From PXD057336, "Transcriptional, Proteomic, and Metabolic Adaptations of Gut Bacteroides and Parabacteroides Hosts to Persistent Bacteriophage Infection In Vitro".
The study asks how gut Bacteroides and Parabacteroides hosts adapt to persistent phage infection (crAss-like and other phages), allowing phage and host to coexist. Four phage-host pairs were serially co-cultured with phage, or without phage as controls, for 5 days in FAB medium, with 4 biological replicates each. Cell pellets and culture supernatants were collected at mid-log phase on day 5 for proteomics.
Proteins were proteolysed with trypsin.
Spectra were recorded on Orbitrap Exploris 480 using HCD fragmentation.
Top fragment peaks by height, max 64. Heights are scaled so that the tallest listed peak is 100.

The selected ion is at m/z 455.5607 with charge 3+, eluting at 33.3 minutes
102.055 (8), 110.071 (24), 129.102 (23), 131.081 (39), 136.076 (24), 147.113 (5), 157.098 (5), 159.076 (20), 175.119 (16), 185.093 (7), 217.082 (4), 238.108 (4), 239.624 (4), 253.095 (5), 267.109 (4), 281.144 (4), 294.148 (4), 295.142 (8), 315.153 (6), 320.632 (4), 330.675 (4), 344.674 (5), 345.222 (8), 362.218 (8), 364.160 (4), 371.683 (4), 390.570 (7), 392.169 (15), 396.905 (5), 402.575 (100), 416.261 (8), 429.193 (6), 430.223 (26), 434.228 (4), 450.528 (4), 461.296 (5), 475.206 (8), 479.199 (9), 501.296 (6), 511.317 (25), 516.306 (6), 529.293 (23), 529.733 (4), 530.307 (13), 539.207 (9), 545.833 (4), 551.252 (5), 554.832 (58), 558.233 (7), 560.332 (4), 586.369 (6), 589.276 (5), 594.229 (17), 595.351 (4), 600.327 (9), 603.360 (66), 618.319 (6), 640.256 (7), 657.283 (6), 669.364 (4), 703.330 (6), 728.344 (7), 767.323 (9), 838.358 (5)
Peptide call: KDHPQ(-17.03)VM(+15.99)NAAVR
Conf.: speculative, 35%
Observed mass: 1363.660 Da
Interpreted peaks: y1 (175.12), y3 (345.22), y4 (416.26), y5 (530.31), b4^2+ (239.62), b5 (589.28), b5^2+ (295.14), b6^2+ (344.67), b8^2+ (475.21), b3-17 (364.16), prec-64^3+ (434.23), imm H (110.07)